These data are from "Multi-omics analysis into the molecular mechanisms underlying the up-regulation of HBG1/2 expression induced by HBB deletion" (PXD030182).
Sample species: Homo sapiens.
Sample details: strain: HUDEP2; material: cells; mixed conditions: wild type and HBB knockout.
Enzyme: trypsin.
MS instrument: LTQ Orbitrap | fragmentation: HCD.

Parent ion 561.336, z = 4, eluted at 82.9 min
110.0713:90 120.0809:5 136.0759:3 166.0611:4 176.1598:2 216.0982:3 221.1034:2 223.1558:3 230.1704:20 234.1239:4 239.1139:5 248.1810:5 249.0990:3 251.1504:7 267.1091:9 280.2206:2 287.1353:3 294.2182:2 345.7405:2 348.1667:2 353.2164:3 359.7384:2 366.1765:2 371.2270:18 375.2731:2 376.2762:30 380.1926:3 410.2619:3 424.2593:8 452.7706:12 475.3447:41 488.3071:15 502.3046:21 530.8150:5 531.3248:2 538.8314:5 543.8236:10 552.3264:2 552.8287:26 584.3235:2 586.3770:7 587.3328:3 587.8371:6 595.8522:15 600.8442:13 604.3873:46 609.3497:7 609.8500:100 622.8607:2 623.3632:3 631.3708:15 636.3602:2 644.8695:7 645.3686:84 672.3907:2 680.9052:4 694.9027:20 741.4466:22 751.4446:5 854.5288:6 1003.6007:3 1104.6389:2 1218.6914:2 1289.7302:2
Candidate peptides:
1. (tmt)-K(tmt)MEGVTNAVLHEVK(tmt) (prob. 99%)
Mods: a TMT 6/10/11-plex tag on the N-terminus, a TMT 6/10/11-plex tag on K1 and a TMT 6/10/11-plex tag on K14; Molecular formula: C91[13C]12H175N22[15N]3O27S; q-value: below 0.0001; Protein match: Alpha-ketoglutarate-dependent dioxygenase FTO (FTO, Q9C0B1); Location: 409-422; Organism: Homo sapiens; Precursor neutral mass: 2241.315 Da
Peak annotations: {"110.0713": "imm H", "216.0982": "TN internal", "223.1558": "LH-CO internal", "230.1704": "whole tag", "239.1139": "HE-CO internal", "249.0990": "HE-H2O internal", "251.1504": "LH internal", "267.1091": "HE internal", "287.1353": "TNA internal", "294.2182": "b1(2+)", "348.1667": "HEV-H2O internal", "359.7384": "b2(2+)", "366.1765": "HEV internal", "371.2270": "y4(2+)", "376.2762": "y1", "380.1926": "LHE internal", "424.2593": "b3(2+)", "452.7706": "b4(2+)", "475.3447": "y2", "502.3046": "b5(2+)", "543.8236": "b6-H2O(2+)", "552.8287": "b6(2+)", "586.3770": "y3-H2O", "600.8442": "b7-H2O(2+)", "604.3873": "y3", "609.8500": "b7(2+)", "636.3602": "b8-H2O(2+)", "645.3686": "b8(2+)", "694.9027": "b9(2+)", "741.4466": "y4", "751.4446": "b10(2+)", "854.5288": "y5", "1003.6007": "b5", "1218.6914": "b7", "1289.7302": "b8"}